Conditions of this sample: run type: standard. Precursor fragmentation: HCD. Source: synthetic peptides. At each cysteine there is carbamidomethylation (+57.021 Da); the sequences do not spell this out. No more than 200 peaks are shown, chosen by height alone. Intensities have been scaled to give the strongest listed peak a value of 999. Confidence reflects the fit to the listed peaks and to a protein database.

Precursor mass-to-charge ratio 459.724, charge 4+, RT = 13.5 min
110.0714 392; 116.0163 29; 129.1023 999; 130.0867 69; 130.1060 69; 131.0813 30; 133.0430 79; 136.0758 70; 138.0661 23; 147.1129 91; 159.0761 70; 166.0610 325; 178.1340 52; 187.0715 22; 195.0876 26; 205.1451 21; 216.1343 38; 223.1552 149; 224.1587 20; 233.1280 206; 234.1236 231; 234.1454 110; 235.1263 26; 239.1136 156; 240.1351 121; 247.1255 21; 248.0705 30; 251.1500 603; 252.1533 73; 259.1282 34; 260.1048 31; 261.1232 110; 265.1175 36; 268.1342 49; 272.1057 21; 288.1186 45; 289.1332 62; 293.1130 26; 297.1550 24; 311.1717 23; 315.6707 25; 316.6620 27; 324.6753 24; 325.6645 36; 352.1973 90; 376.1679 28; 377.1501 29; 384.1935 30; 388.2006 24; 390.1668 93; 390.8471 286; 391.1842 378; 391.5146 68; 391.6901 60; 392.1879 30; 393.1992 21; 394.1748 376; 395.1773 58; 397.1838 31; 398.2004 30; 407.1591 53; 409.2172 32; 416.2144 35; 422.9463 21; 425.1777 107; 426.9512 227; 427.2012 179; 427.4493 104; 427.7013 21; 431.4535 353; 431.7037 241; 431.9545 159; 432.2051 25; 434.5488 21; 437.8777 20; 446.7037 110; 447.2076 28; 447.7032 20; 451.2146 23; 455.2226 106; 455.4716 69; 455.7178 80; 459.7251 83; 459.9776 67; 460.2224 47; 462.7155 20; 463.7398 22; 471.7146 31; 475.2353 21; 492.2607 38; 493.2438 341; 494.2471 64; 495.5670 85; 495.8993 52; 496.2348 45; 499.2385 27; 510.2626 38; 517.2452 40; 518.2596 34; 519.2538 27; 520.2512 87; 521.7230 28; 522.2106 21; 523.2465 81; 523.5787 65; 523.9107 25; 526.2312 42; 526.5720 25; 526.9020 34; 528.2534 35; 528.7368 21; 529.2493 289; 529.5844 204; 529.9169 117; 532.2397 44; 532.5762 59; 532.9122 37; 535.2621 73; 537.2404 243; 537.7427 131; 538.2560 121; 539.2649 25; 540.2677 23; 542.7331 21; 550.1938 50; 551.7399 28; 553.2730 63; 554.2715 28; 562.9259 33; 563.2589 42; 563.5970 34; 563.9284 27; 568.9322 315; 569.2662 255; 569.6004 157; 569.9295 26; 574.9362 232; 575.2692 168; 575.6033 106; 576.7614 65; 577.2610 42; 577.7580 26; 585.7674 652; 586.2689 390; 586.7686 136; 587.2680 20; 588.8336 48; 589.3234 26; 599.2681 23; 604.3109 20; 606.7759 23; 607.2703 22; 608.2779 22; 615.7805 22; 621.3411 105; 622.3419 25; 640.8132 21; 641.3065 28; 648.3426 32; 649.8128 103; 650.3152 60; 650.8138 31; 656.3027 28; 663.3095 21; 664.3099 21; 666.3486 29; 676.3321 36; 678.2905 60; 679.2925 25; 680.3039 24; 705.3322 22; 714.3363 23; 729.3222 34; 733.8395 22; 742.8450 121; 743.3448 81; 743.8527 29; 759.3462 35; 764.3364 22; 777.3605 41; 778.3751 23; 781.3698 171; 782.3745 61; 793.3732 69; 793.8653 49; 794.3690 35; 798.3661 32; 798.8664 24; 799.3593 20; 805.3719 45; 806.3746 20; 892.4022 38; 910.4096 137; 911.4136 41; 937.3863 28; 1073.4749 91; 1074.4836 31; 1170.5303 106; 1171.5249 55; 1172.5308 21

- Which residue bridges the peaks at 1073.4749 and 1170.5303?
  It works out to 97.0554, which fits proline (P) (residue mass 97.0528).

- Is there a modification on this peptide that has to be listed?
  No, there is none to report.

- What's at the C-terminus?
  K, lysine.

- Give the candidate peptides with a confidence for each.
  #1 IHTGEKPYECKVCSK: firm, 99%

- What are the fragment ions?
  110.0714 → imm(H)
129.1023 → y1-H2O
130.0867 → y1-NH3
130.1060 → y1-H2O iso1
131.0813 → TG-CO internal
133.0430 → imm(C(cam))
136.0758 → imm(Y)
147.1129 → y1
159.0761 → TG internal
187.0715 → GE internal
216.1343 → y2-H2O
223.1552 → a2
224.1587 → a2 iso1
234.1454 → y2
239.1136 → HT internal
247.1255 → y4 2+
248.0705 → CS internal
251.1500 → b2
252.1533 → b2 iso1
260.1048 → VC internal
261.1232 → y6 3+
265.1175 → YE-CO internal
288.1186 → TGE internal
289.1332 → CK internal
293.1130 → YE internal
311.1717 → y5 2+
324.6753 → b6-H2O 2+
352.1973 → b3
376.1679 → y3-H2O
377.1501 → y3-NH3
388.2006 → CKV internal
390.1668 → PYE internal
390.8471 → y9 3+
391.1842 → y6 2+
394.1748 → y3
395.1773 → y3 iso1
409.2172 → b4
416.2144 → TGEK internal
425.1777 → HTGE internal
431.4535 → y14 4+
431.7037 → y14 4+ iso1
431.9545 → y14 4+ iso2
432.2051 → y14 4+ iso3
446.7037 → y7-H2O 2+
447.2076 → y7-H2O 2+ iso1
455.2226 → precursor-H2O 4+
455.4716 → precursor-NH3 4+
455.7178 → precursor-NH3 4+ iso1
459.7251 → precursor 4+
459.9776 → precursor 4+ iso1
463.7398 → b8 2+
475.2353 → y4-H2O
493.2438 → y4
494.2471 → y4 iso1
495.5670 → y12 3+
495.8993 → y12 3+ iso1
496.2348 → y12 3+ iso2
510.2626 → a5
517.2452 → ECKV internal
518.2596 → EKPY internal
519.2538 → b9-H2O 2+
520.2512 → b5-H2O
528.2534 → b9 2+
529.2493 → y13 3+
529.5844 → y13 3+ iso1
529.9169 → y13 3+ iso2
537.2404 → y8 2+
537.7427 → y8 2+ iso1
538.2560 → b5
550.1938 → PYEC internal
574.9362 → y14 3+
575.2692 → y14 3+ iso1
575.6033 → y14 3+ iso2
576.7614 → y9-H2O 2+
577.2610 → y9-H2O 2+ iso1
577.7580 → y9-H2O 2+ iso2
585.7674 → y9 2+
586.2689 → y9 2+ iso1
586.7686 → y9 2+ iso2
587.2680 → y9 2+ iso3
599.2681 → b10-H2O 2+
604.3109 → y5-NH3
621.3411 → y5
622.3419 → y5 iso1
640.8132 → y10-H2O 2+
641.3065 → y10-NH3 2+
648.3426 → b6-H2O
649.8128 → y10 2+
650.3152 → y10 2+ iso1
650.8138 → y10 2+ iso2
663.3095 → b11-H2O 2+
666.3486 → b6
678.2905 → PYECK internal
679.2925 → PYECK internal iso1
705.3322 → y11-H2O 2+
714.3363 → y11 2+
733.8395 → y12-H2O 2+
742.8450 → y12 2+
743.3448 → y12 2+ iso1
743.8527 → y12 2+ iso2
764.3364 → y6-NH3
777.3605 → PYECKV internal
781.3698 → y6
782.3745 → y6 iso1
793.3732 → y13 2+
892.4022 → y7-H2O
910.4096 → y7
911.4136 → y7 iso1
1073.4749 → y8
1074.4836 → y8 iso1
1170.5303 → y9
1171.5249 → y9 iso1
1172.5308 → y9 iso2